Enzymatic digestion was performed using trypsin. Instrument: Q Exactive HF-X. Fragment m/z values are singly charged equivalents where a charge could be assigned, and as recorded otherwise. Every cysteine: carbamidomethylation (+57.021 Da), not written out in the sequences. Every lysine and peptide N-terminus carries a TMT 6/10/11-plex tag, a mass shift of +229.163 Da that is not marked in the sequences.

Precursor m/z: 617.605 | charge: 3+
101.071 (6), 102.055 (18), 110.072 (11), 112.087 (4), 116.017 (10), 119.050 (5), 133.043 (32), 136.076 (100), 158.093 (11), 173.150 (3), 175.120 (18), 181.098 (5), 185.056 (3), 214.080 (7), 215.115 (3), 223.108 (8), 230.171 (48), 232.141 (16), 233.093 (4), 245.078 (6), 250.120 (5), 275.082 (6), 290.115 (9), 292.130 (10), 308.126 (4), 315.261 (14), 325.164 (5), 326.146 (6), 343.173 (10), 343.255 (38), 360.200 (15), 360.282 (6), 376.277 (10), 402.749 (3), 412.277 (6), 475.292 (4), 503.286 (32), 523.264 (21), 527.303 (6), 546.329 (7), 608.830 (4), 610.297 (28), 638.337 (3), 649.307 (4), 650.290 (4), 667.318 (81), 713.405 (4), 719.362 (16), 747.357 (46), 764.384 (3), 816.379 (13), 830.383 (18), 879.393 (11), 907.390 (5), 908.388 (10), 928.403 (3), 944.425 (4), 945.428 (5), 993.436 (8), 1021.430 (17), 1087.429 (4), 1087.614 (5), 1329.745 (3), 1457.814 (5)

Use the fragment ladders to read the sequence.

Since the precursor at m/z 617.605 has charge 3+, its neutral mass is 1849.793 Da.

From a start of water plus a proton (19.018), the y ions read from the C-terminal end:
y1 175.120: +156.102 = R
y2 232.141: +57.021 = G
y3 360.200: +128.059 = Q
y4 523.264: +163.064 = Y
y5 610.297: +87.033 = S
y6 667.318: +57.021 = G
y7 830.383: +163.065 = Y
y8 944.425: +114.042 = N
What is left from the last y ion to MH+: 906.38 = a stretch of undetermined residues

Starting from a proton (1.007), the b series reads from the N-terminus:
b1 343.255: +342.248 = L/I with the terminal +229.16
b2 503.286: +160.031 = C(+57.02)
b4 747.357: +244.071 = tentatively D + E, or M(+15.99) + P, order unknown
b5 907.390: +160.033 = C(+57.02)
b6 1021.430: +114.040 = N

These steps get as far as LC(244.071 Da)CNYGSYQGR, leaving the gaps open. Leu and Ile weigh the same, so both are written L.

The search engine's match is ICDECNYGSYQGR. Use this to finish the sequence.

The gap of 244.071 is DE, calculated 244.070.
Whole peptide: calculated 1849.793 Da, measured 1849.793.

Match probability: 99%
Annotated peaks: 175.12 y1, 232.14 y2, 360.20 y3, 523.26 y4, 610.30 y5, 667.32 y6, 830.38 y7, 944.43 y8, 343.26 b1, 503.29 b2, 747.36 b4, 907.39 b5, 1021.43 b6, 158.09 y1-NH3, 215.12 y2-NH3, 343.17 y3-NH3, 649.31 y6-H2O, 650.29 y6-NH3, 1087.43 y9-NH3, 315.26 a1, 475.29 a2, 719.36 a4, 879.39 a5, 993.44 a6, 245.08 int. DE, 275.08 int. CN, 290.12 int. YGS-H2O, 292.13 int. YQ, 308.13 int. YGS, 101.07 immonium Q, 102.06 immonium E, 112.09 immonium R-NH3, 133.04 immonium C(cam), 136.08 immonium Y, 230.17 tag ion